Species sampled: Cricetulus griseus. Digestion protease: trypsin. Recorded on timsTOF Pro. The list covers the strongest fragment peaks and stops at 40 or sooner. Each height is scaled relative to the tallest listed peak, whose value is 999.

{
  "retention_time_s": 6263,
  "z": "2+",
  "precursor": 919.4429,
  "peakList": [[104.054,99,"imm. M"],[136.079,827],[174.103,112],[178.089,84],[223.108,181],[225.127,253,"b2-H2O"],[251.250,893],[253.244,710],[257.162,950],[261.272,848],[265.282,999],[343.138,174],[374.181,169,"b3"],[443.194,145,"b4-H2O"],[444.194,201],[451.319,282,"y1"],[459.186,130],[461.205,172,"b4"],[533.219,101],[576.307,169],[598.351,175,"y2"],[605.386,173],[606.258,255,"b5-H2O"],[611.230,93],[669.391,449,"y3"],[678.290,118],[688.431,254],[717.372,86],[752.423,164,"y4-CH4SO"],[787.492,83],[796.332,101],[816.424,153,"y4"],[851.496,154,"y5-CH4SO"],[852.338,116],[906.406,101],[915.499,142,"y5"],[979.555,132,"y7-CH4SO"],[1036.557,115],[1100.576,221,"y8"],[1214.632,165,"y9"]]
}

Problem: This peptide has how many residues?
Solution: Its length is 14 residues.

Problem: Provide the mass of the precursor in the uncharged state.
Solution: Neutral mass: 1836.871 Da; formula: (m/z − 1.00728) × 2.

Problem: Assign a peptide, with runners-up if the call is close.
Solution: [Acetyl]-SIMSYNGGAVM[Oxidation]AM[Oxidation]K[TMTpro] - 0.99

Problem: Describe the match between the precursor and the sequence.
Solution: By calculation the m/z is 919.4445, which means an error of -1.8 ppm.

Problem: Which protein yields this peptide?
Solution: Proteasome subunit beta (Psmb3, A0A3L7HBQ0), residues 2 to 15.

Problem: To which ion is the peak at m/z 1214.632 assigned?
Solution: The ion y9 accounts for m/z 1214.632: the last 9 residues (NGGAVMAMK), charge 1+.

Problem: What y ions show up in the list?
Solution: y1, y2, y3, y4, y5, y8 and y9.